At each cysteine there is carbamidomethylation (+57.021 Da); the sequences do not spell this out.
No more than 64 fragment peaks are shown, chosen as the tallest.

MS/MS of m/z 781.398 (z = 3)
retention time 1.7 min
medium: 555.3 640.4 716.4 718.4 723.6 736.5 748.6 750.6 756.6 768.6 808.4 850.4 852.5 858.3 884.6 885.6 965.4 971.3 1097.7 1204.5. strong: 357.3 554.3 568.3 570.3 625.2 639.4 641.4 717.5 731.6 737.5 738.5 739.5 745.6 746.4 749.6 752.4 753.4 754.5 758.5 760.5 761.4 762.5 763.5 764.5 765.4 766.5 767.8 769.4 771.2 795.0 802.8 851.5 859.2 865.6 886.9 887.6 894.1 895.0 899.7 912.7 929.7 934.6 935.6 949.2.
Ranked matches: none found
Precursor neutral mass: 2341.172 Da

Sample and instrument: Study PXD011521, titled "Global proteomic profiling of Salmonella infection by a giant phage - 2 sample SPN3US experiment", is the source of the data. Digestion of the proteins employed trypsin. Instrument = LTQ Orbitrap Velos. Low-resolution MS/MS; allow 0.5 m/z on fragment masses.